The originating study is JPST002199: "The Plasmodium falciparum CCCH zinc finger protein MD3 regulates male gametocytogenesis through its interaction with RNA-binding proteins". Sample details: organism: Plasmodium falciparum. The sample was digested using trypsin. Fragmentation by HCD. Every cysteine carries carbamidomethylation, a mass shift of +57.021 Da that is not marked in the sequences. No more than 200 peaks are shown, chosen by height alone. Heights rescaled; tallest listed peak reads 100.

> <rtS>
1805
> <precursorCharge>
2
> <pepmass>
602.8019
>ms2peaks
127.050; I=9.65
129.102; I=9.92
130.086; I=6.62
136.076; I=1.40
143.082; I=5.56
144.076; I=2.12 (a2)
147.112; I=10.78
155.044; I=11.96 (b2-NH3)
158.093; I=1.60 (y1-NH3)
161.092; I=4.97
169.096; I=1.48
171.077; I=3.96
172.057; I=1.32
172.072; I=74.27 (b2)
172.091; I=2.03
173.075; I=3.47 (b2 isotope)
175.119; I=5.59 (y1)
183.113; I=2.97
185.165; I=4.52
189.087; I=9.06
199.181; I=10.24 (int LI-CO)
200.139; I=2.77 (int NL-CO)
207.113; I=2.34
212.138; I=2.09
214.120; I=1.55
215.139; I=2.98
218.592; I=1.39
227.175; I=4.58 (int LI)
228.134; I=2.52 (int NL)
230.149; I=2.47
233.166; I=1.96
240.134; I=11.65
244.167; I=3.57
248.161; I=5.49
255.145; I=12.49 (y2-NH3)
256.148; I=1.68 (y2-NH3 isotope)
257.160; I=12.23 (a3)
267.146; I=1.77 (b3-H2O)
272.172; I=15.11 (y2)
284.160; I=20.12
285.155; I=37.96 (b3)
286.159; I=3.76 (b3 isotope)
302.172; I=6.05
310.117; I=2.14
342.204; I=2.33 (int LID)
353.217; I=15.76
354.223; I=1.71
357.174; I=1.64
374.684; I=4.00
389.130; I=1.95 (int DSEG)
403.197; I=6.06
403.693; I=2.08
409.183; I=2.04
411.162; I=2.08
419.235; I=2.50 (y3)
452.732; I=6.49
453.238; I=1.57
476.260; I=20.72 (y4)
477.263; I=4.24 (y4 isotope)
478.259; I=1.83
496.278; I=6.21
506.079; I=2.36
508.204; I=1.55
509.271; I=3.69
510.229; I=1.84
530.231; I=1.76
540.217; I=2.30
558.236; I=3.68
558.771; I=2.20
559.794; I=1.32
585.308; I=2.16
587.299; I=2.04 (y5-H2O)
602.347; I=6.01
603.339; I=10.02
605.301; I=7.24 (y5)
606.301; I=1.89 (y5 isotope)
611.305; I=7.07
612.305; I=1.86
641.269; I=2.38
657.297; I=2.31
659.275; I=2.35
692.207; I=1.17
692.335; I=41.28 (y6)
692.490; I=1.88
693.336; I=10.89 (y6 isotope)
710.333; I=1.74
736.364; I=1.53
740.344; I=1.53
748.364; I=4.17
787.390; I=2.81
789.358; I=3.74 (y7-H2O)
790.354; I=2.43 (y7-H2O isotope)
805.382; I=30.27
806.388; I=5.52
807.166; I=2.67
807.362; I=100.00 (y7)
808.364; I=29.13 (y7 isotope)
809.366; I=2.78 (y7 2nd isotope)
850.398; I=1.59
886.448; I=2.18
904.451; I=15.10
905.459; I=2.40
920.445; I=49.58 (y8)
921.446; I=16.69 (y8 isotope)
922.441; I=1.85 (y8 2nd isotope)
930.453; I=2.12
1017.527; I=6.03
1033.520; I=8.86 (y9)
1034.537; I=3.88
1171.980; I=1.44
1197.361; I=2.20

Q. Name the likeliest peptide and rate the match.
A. GNLIDSEGFPR
Confidence in the match: secure